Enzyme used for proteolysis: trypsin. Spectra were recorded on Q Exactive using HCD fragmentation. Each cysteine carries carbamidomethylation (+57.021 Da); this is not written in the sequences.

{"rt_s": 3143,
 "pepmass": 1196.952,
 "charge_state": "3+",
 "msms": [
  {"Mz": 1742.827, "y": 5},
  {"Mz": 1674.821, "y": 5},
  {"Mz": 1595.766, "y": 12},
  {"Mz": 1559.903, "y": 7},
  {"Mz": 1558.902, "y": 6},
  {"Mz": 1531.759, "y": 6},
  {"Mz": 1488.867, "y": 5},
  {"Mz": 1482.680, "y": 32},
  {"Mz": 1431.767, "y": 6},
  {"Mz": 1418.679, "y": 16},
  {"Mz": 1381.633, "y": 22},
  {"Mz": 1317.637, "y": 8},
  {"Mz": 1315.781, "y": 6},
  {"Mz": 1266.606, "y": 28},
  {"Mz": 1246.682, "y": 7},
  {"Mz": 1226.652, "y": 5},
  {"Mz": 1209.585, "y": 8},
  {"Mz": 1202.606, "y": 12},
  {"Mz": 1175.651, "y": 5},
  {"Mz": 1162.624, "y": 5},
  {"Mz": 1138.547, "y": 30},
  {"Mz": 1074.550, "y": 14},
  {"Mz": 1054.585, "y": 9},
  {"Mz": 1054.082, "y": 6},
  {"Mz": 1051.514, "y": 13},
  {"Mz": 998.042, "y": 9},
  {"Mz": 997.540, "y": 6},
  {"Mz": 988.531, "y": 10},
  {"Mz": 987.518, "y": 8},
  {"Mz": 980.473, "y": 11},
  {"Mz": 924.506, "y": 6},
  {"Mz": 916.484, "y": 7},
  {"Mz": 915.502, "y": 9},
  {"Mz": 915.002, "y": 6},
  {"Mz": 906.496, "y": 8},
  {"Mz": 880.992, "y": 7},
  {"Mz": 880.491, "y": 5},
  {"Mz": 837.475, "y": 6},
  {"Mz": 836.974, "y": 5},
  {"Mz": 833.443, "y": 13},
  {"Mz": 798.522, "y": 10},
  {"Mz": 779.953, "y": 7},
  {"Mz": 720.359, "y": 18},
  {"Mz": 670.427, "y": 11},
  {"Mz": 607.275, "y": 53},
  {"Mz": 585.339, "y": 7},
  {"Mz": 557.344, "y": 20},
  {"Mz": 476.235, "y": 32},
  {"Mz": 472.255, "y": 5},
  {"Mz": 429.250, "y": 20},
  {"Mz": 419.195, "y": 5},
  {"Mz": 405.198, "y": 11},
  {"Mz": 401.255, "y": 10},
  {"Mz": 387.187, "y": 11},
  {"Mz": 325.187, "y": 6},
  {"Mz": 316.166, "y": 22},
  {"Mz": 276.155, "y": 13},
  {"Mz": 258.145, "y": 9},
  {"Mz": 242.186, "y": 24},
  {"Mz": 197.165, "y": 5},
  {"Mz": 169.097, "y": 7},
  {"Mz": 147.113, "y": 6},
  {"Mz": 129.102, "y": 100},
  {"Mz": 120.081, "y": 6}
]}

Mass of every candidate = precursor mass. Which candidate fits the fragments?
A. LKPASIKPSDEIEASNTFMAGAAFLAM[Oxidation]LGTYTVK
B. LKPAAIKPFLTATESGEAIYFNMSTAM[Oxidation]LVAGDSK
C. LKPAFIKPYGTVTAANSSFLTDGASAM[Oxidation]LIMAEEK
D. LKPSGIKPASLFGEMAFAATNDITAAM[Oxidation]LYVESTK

It is C, LKPAFIKPYGTVTAANSSFLTDGASAM[Oxidation]LIMAEEK. Matches among the b and y ions: 2 for A, 2 for B, 27 for C and 2 for D.

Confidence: firm, 99%
Fragment annotation:
147.113 → y(1)
276.155 → y(2)
405.198 → y(3)
476.235 → y(4)
607.275 → y(5)
720.359 → y(6)
833.443 → y(7)
980.473 → y(8)
1051.514 → y(9)
1138.547 → y(10)
1209.585 → y(11)
1266.606 → y(12)
1381.633 → y(13)
1482.680 → y(14)
1595.766 → y(15)
1742.827 → y(16)
242.186 → b(2)
557.344 → b(5)
670.427 → b(6)
798.522 → b(7)
1315.781 → b(12)
1558.902 → b(15)
779.953 → b(15)²⁺
836.974 → b(16)²⁺
880.491 → b(17)²⁺
997.540 → b(19)²⁺
1054.082 → b(20)²⁺
129.102 → y(1)-H2O
258.145 → y(2)-H2O
387.187 → y(3)-H2O
916.484 → y(8)-CH4SO
987.518 → y(9)-CH4SO
1074.550 → y(10)-CH4SO
1202.606 → y(12)-CH4SO
1317.637 → y(13)-CH4SO
1418.679 → y(14)-CH4SO
1531.759 → y(15)-CH4SO
915.002 → b(18)-H2O²⁺
988.531 → b(19)-H2O²⁺
169.097 → int(PA)
316.166 → int(PAF)
419.195 → int(PYGT)
429.250 → int(PAFI)
120.081 → imm F
837.475 → b(16)²⁺+i
880.992 → b(17)²⁺+i
915.502 → b(18)-H2O²⁺+i
998.042 → b(19)²⁺+i
1054.585 → b(20)²⁺+i
1559.903 → b(15)+i